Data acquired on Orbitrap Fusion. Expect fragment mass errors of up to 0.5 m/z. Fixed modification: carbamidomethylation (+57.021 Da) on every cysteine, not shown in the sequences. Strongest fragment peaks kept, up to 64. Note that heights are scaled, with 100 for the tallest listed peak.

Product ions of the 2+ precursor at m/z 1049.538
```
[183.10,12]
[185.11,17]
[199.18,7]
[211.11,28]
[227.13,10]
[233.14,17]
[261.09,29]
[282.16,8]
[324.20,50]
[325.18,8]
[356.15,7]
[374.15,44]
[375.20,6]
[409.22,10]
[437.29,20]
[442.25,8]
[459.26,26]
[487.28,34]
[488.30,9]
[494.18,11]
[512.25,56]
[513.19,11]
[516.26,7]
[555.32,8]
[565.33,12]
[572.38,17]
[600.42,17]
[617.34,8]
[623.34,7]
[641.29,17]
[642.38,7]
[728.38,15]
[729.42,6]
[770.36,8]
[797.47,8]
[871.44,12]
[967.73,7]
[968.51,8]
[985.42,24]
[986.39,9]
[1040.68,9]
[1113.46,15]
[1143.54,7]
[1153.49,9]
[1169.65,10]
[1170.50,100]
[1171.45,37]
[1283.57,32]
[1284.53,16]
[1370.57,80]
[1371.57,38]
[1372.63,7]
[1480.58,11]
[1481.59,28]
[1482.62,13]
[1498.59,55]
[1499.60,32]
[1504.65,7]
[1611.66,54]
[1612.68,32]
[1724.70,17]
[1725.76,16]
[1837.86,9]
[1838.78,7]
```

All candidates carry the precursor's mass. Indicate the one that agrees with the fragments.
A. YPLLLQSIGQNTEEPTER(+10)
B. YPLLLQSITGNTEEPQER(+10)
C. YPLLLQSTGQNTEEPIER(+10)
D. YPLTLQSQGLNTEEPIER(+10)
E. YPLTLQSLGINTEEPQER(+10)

Option A, YPLLLQSIGQNTEEPTER(+10).

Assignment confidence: high
Annotated peaks: y10 at 1170.50 | y12 at 1370.57 | y4 at 512.25 | y13 at 1498.59 | y14 at 1611.66 | b3 at 374.15 | y12 M+1 at 1371.57 | y10 M+1 at 1171.45 | b4 at 487.28 | y13 M+1 at 1499.60 | y11 at 1283.57 | y14 M+1 at 1612.68 | b2 at 261.09 | y13-17 at 1481.59 | a4 at 459.26 | y8 at 985.42 | y1 at 185.11 | a5 at 572.38 | y5 at 641.29 | b5 at 600.42 | y15 at 1724.70 | a2 at 233.14 | y11 M+1 at 1284.53 | y15 M+1 at 1725.76 | y9 at 1113.46 | b6 at 728.38 | y13-17 M+1 at 1482.62 | y7 at 871.44 | y13-18 at 1480.58 | y4-18 at 494.18 | y4 M+1 at 513.19 | y8 M+1 at 986.39 | p-18^2+ at 1040.68 | y16 at 1837.86 | b4 M+1 at 488.30 | y10-17 at 1153.49 | y6 at 770.36 | b7-18 at 797.47 | b3-18 at 356.15 | y16 M+1 at 1838.78 | y5-18 at 623.34 | b6 M+1 at 729.42 | b3 M+1 at 375.20